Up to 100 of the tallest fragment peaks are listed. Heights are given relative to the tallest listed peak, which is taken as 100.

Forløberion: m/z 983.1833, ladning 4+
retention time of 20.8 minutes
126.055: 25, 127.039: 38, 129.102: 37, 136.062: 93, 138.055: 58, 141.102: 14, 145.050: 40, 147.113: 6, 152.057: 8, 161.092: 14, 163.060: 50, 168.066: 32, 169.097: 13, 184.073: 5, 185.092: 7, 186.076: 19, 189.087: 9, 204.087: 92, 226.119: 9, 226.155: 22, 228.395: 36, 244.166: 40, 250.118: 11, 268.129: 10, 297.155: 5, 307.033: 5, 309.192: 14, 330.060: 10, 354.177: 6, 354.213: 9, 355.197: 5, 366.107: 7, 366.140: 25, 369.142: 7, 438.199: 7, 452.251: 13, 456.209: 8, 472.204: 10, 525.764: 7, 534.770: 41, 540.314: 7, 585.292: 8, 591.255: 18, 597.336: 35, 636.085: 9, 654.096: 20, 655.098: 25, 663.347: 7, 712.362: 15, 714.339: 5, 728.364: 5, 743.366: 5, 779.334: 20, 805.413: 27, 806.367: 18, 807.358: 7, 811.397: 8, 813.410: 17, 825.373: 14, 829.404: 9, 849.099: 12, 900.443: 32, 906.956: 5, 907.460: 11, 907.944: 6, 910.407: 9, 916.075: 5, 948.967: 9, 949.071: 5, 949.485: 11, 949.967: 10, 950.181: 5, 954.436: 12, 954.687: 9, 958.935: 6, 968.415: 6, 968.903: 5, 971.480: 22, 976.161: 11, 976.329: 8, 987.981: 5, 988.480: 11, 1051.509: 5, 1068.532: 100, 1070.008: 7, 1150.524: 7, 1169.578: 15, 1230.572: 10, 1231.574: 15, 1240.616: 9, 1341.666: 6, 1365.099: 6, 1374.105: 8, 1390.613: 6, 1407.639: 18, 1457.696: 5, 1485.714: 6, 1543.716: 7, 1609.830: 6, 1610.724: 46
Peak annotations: 147.11 y1 +K; 244.17 y2 +P; 540.31 y5 +PAQ; 597.34 y6 +G; 712.36 y7 +D; 813.41 y8 +T; 900.44 y9 +S; 971.48 y10 +A; 1068.53 y11 +P; 534.77 y11 2+; 1169.58 y12 +T; 585.29 y12 2+; 1240.62 y13 +A; 1341.67 y14 +T; 1543.72 y16 +SD; 948.97 y19 2+ +PQK; 189.09 b2 +TS; 779.33 b7; 1230.57 b11; 129.10 y1-H2O; 226.16 y2-H2O; 354.21 y3-H2O; 355.20 y3-NH3; 1051.51 y11-NH3; 525.76 y11-H2O 2+; 268.13 b3-H2O; 456.21 b5-H3PO4; 968.42 b18-H3PO4 2+; 161.09 a2; 226.12 int. GPA; 297.16 int. PAQ; 354.18 int. GPAQ; 366.11 int. PS[Phospho]T; 452.25 int. KPPE; 472.20 int. PASTD; 591.26 int. PS[Phospho]TPK
Putative peptide: TSPS[Phospho]TPKPPEKPSSS[Phospho]PS[Phospho]TPQKSDTATPASTDGPAQPK (confidence 0.25); or TSPS[Phospho]TPKPPEKPS[Phospho]SS[Phospho]PSTPQKSDTATPASTDGPAQPK (confidence 0.25); or TSPS[Phospho]TPKPPEKPS[Phospho]S[Phospho]SPSTPQKSDTATPASTDGPAQPK (confidence 0.10); or TSPST[Phospho]PKPPEKPS[Phospho]SSPS[Phospho]TPQKSDTATPASTDGPAQPK (confidence 0.05)
The peaks do not settle the modification site.
Observed mass: 3928.704 Da

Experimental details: Species in the dataset: Spodoptera frugiperda and Trichoplusia ni. Sample details: strain: Sf9; material: whole cell lysate; medium: IPL-41 medium without additives; time: 4 days; extract: tryptic glycopeptides, IP-HILIC enriched; fraction: IP-HILIC fraction 37. Digestion of the proteins employed trypsin. Recorded on Orbitrap Exploris 480.